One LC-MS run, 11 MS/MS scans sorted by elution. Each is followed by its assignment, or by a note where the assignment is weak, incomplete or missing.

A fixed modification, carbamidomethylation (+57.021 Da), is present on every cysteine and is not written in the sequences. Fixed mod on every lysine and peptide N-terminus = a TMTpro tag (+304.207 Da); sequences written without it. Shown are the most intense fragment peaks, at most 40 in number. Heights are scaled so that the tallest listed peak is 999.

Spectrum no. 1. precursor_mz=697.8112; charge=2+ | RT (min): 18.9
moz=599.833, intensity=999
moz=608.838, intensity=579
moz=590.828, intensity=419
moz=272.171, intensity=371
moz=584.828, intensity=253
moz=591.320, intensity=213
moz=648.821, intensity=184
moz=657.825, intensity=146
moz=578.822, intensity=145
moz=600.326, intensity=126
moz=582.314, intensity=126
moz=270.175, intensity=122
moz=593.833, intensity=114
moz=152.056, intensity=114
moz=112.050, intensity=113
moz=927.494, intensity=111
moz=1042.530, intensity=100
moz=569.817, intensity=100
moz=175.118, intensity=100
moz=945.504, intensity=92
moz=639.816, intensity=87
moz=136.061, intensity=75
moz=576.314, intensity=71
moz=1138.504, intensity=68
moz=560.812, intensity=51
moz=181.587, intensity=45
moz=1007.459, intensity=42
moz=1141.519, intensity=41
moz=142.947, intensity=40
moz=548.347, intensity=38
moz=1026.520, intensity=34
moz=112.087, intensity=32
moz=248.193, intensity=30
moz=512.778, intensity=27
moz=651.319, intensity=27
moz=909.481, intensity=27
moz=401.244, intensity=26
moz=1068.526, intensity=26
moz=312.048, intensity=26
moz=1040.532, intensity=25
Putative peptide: SRS[Phospho]GPSS[Phospho]PR (prob. 45%); or SRSGPS[Phospho]S[Phospho]PR (prob. 35%); or S[Phospho]RSGPSS[Phospho]PR (prob. 5%)
The site of the modification is ambiguous.
Protein: Pleckstrin homology domain-containing family H member 2 (Plekhh2, Q8C115)
Position in protein: 642-650
Identified fragments (first sequence):
272.171  y2
648.821  prec-H3PO4^2+
175.118  y1
548.347  b2
112.087  immonium R-NH3

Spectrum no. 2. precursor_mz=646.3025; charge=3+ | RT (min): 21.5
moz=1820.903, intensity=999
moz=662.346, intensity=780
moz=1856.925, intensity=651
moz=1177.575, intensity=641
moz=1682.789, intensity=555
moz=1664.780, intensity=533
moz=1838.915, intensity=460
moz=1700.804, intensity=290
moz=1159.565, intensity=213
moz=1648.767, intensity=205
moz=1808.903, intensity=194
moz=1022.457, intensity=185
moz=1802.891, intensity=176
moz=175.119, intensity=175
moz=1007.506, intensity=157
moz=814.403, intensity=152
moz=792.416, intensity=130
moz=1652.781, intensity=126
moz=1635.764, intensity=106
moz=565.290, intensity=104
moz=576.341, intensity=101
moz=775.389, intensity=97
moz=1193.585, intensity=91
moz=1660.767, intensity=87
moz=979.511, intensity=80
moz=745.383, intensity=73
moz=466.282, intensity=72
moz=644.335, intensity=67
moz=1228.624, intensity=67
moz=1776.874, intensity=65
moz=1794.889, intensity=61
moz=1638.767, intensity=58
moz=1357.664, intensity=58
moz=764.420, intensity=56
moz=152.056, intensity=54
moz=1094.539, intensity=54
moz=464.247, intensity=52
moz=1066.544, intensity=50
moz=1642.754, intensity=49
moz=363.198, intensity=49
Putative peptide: RDSEAGSST[Phospho]PTTSTR (prob. 98%)
Bonds covered: 9 of 14
Protein: SWI/SNF-related matrix-associated actin-dependent regulator of chromatin subfamily A member 4 (Smarca4, Q3TKT4)
Position in protein: 1382-1396
Identified fragments:
662.346  y6
1177.575  b9-H3PO4
175.119  y1
1007.506  b7
792.416  b4
565.290  y5
576.341  b2
775.389  b4-NH3
979.511  a7
745.383  y7-H3PO4
644.335  y6-H2O
764.420  a4
1094.539  b8
464.247  y4
1066.544  a8
363.198  y3

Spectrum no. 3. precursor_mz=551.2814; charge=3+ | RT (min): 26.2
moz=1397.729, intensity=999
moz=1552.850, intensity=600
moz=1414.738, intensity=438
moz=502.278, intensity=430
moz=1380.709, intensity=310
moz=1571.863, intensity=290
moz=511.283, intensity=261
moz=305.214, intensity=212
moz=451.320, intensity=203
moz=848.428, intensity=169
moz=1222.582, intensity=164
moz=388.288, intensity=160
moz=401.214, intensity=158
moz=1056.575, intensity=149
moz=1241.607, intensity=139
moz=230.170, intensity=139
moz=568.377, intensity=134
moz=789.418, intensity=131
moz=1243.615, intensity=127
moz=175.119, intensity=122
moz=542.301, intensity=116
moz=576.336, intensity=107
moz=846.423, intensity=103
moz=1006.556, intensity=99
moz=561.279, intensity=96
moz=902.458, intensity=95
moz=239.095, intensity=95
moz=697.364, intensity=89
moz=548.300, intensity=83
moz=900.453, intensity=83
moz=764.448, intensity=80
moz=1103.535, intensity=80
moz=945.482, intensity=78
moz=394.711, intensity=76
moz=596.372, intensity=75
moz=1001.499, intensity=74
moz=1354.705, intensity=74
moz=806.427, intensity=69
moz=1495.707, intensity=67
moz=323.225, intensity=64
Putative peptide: QDS[Phospho]NRSEK (prob. 55%); or QDSNRS[Phospho]EK (prob. 35%)
The site of the modification is ambiguous.
Protein: Protein PRRC2C (Prrc2c, Q3TLH4)
Position in protein: 608-615
Identified fragments (first sequence):
305.214  cleaved tag
451.320  y1
1006.556  y6-H3PO4
548.300  b2
1103.535  b7-H3PO4

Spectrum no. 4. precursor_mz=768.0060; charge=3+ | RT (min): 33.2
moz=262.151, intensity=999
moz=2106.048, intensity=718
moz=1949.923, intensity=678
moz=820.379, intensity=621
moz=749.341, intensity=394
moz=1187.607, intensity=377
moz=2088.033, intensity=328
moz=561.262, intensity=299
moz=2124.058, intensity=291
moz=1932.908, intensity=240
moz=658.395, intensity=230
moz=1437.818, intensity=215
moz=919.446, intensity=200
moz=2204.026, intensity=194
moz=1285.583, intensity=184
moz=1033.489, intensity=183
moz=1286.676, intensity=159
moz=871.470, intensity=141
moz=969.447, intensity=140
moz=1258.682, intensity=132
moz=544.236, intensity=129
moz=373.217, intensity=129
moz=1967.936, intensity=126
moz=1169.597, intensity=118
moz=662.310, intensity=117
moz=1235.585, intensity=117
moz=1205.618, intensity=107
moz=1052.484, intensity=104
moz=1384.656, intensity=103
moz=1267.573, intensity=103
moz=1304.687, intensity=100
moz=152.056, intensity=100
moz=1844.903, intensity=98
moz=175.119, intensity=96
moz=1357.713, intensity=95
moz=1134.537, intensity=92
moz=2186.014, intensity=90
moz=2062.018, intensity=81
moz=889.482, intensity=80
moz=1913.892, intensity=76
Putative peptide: RQSS[Phospho]GS[Phospho]TTNVASTPSDSR (prob. 50%); or RQS[Phospho]SGS[Phospho]TTNVASTPSDSR (prob. 30%); or RQSS[Phospho]GST[Phospho]TNVASTPSDSR (prob. 10%); or RQS[Phospho]SGST[Phospho]TNVASTPSDSR (prob. 5%)
The site of the modification is ambiguous.
Protein: CLIP-associating protein 1 (Clasp1, A0A087WQ31)
Position in protein: 652-669
Identified fragments (first sequence):
262.151  y2
820.379  y8
749.341  y7
561.262  y5
658.395  b3-H2O
919.446  y9
1285.583  b9-H3PO4
1033.489  y10
969.447  b6-H3PO4
544.236  y5-NH3
373.217  b4-H3PO4^2+
662.310  y6
1235.585  y12
1384.656  b10-H3PO4
175.119  y1
1134.537  y11

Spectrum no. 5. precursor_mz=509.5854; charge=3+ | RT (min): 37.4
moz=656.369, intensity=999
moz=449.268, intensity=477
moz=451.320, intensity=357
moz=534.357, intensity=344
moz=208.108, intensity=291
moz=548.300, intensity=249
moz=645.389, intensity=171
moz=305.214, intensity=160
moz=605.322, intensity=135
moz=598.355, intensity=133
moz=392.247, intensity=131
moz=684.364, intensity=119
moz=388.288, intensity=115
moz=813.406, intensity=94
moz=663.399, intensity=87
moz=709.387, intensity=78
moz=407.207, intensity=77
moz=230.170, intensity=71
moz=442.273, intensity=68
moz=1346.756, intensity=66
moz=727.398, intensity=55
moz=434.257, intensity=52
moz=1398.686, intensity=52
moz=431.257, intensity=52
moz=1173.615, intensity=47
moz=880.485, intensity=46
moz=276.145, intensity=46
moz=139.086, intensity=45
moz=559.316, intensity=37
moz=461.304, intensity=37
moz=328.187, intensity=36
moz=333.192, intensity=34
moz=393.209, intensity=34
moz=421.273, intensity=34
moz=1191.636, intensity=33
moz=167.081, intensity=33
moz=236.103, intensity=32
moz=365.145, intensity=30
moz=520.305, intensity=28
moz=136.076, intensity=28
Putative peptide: SGSS[Phospho]PEM[Oxidation]K (prob. 90%); or SGS[Phospho]SPEM[Oxidation]K (prob. 10%)
The site of the modification is ambiguous.
Bonds covered: 5 of 7
Protein: Serine/arginine repetitive matrix protein 2 (Srrm2, Q8BTI8)
Position in protein: 1554-1561
Identified fragments (first sequence):
449.268  b2
451.320  y1
534.357  y2-CH4SO
305.214  cleaved tag
605.322  b4-H3PO4
598.355  y2
392.247  b1
663.399  y3-CH4SO
709.387  y3-H2O
727.398  y3
431.257  b2-H2O
421.273  a2

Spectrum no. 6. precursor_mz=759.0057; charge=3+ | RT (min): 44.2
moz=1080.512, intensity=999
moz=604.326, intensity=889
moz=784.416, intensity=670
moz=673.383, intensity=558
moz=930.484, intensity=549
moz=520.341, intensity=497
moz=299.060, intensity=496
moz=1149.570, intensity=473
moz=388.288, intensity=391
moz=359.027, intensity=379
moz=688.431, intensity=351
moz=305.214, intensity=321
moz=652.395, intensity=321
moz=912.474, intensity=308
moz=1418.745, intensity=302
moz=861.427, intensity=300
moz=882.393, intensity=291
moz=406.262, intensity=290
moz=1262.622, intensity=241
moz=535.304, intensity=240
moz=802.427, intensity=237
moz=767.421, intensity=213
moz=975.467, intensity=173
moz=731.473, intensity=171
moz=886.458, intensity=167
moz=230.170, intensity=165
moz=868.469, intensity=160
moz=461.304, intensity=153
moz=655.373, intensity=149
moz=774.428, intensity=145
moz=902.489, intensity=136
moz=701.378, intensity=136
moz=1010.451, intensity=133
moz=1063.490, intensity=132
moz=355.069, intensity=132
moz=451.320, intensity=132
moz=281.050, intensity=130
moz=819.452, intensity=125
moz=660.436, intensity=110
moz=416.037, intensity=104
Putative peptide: TES[Phospho]PTQPS[Phospho]DTDKNS (prob. 98%)
Bonds covered: 5 of 13
Protein: U3 small nucleolar RNA-associated protein 15 homolog (Utp15, Q8C7V3)
Position in protein: 515-528
Identified fragments:
604.326  b3-H3PO4
930.484  b6-H3PO4
1149.570  y8-H3PO4
305.214  cleaved tag
652.395  y3
882.393  b5-H2O
406.262  b1
535.304  b2
802.427  b5-H3PO4
767.421  y4
868.469  y5
701.378  b4-H3PO4
1010.451  b6-H2O

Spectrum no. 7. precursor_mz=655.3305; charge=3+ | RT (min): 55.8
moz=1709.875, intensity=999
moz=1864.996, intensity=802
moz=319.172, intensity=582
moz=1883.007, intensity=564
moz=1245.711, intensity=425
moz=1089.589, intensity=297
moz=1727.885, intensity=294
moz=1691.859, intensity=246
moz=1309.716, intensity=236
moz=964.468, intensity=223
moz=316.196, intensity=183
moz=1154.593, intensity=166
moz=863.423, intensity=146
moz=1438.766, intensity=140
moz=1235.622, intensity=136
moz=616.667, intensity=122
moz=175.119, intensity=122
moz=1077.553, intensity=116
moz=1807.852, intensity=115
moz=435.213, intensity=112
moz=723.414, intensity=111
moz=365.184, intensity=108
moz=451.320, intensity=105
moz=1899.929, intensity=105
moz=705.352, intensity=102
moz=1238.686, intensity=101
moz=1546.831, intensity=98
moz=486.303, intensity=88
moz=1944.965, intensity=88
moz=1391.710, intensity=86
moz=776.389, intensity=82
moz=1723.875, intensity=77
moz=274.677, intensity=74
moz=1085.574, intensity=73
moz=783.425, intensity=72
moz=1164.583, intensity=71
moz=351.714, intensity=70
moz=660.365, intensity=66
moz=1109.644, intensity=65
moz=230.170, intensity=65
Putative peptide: SRT[Phospho]ASLTSAASIDGSR (prob. 80%); or S[Phospho]RTASLTSAASIDGSR (prob. 15%)
The site of the modification is ambiguous.
Protein: Protein NDRG2 (Ndrg2, Q9QYG0)
Position in protein: 328-343
Identified fragments (first sequence):
319.172  y3
964.468  y10
316.196  b3-H3PO4^2+
863.423  y9
1235.622  y13
175.119  y1
1077.553  y11
435.213  b5-H2O^2+
365.184  b3^2+
705.352  y7
776.389  y8
274.677  b2^2+
1164.583  y12
351.714  b4-H3PO4^2+
660.365  b11-H3PO4^2+

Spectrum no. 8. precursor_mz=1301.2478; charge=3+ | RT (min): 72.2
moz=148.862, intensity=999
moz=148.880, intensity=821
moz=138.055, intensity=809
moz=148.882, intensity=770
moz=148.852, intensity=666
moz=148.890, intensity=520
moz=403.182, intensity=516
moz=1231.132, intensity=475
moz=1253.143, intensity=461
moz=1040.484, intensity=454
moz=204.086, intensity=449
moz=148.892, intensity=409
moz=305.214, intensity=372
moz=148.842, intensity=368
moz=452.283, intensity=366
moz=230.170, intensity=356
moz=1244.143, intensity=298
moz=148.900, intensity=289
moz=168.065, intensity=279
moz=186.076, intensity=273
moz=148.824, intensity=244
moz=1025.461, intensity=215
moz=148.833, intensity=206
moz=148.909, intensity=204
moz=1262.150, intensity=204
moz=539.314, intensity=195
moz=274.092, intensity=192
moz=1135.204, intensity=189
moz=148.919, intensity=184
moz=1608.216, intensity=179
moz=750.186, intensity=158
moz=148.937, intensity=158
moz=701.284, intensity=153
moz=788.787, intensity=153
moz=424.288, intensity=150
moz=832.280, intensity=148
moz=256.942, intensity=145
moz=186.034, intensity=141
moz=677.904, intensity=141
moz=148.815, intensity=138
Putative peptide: FSGEEGEIEDDESGTENREEKDS[Phospho]LQPSAE (prob. 30%); or FSGEEGEIEDDES[Phospho]GTENREEKDSLQPSAE (prob. 20%); or FSGEEGEIEDDESGT[Phospho]ENREEKDSLQPSAE (prob. 10%)
The site of the modification is ambiguous.
Identified fragments (first sequence):
403.182  y4
1040.484  b7
305.214  cleaved tag
452.283  b1
539.314  b2
424.288  a1

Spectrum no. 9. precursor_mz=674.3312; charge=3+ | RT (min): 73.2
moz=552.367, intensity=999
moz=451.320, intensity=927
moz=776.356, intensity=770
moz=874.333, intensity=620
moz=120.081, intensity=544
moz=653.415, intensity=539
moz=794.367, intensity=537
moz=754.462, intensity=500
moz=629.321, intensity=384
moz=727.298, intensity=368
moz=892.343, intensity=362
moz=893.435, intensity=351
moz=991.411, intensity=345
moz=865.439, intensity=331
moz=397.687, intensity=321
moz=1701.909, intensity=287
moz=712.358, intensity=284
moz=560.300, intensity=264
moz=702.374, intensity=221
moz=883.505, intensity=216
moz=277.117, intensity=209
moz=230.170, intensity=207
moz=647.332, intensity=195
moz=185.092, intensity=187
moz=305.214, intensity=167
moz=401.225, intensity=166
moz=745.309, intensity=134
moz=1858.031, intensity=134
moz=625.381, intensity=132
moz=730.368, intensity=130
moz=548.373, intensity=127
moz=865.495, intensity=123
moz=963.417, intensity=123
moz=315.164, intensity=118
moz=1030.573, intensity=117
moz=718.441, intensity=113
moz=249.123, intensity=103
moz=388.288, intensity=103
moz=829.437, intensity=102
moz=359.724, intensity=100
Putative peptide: GS[Phospho]ESM[Oxidation]VFETTTK (prob. 99%)
Bonds covered: 8 of 11
Protein: Nuclear pore complex protein Nup133 (Nup133, Q8R0G9)
Position in protein: 497-508
Identified fragments:
552.367  y2
451.320  y1
874.333  b5-H2O
120.081  immonium F
653.415  y3
794.367  b5-H3PO4
754.462  y4
727.298  b4-H2O
892.343  b5
893.435  b6-H3PO4
991.411  b6
560.300  b3-H3PO4
883.505  y5
277.117  internal FE
647.332  b4-H3PO4
305.214  cleaved tag
745.309  b4
865.495  y5-H2O
963.417  a6
1030.573  y6
249.123  internal FE-CO

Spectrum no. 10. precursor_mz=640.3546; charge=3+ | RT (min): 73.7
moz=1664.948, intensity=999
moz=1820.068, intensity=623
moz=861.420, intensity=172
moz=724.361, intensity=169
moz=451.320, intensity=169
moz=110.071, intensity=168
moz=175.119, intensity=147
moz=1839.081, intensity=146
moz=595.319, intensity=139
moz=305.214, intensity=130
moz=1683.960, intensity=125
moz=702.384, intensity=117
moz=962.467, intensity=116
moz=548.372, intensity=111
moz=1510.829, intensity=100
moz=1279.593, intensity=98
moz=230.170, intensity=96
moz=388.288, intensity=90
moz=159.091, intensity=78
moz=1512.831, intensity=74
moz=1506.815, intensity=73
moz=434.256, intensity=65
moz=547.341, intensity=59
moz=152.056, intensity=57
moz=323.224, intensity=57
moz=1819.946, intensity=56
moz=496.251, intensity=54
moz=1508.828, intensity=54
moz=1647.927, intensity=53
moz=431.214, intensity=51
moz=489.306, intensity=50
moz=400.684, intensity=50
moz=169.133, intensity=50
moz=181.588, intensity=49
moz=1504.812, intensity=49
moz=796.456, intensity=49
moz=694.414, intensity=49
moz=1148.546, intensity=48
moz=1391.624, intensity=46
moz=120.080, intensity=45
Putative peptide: ELS[Phospho]VEEQIKR (prob. 90%)
Bonds covered: 4 of 9
Protein: LIM domain and actin-binding protein 1 (Lima1, Q9ERG0)
Position in protein: 733-742
Identified fragments:
175.119  y1
305.214  cleaved tag
434.256  b1
547.341  b2
489.306  y5^2+
694.414  y9-H3PO4^2+

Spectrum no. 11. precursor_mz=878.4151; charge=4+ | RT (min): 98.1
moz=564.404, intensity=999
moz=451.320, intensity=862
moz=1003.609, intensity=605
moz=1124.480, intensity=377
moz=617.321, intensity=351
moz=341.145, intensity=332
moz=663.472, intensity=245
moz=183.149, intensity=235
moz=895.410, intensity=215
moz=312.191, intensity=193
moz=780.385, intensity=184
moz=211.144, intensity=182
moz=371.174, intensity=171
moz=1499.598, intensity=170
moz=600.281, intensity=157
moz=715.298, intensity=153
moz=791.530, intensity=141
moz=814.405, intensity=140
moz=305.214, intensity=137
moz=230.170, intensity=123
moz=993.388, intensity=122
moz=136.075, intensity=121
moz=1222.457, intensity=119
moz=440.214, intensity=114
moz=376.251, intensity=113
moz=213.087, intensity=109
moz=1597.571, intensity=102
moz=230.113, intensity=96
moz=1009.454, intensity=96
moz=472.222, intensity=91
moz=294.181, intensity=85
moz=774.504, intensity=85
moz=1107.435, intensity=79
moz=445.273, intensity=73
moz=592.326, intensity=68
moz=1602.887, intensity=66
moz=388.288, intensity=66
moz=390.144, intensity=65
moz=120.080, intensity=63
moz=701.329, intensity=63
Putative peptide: AS[Phospho]GDYDNDCTNPITPLCTQPDQVIK (prob. 99%)
Bonds covered: 12 of 24
Protein: WD repeat-containing protein 48 (Wdr48, Q8BH57)
Position in protein: 334-358
Identified fragments:
564.404  y2
451.320  y1
1003.609  y6
1124.480  b8-H3PO4
617.321  b4-H3PO4
341.145  internal QPD
663.472  y3
183.149  internal PI-CO
895.410  b6-H3PO4
312.191  internal PIT
780.385  b5-H3PO4
211.144  internal PI
371.174  internal PLC
1499.598  b11-H3PO4
600.281  internal PLCTQ
715.298  b4
791.530  y4
305.214  cleaved tag
993.388  b6
136.075  immonium Y
1222.457  b8
440.214  internal PDQV
376.251  b1
213.087  internal PD
1597.571  b11
230.113  internal TQ
1009.454  b7-H3PO4
472.222  internal TPLC
294.181  internal PIT-H2O
774.504  y4-NH3
1107.435  b7
445.273  b2-H3PO4
1602.887  y11
390.144  internal CTQ

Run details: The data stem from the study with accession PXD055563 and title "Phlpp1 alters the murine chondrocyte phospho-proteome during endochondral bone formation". Origin (species): Mus musculus. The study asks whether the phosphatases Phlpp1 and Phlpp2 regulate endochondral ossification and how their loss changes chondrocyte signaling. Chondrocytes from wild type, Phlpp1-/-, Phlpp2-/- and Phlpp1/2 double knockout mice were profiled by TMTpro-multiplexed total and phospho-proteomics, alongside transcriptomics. Sample details: material: chondrocytes; extract: phosphopeptide enriched (Fe-NTA); fraction: 03. The peptides result from digestion with trypsin. Instrument of acquisition: Orbitrap Fusion Lumos.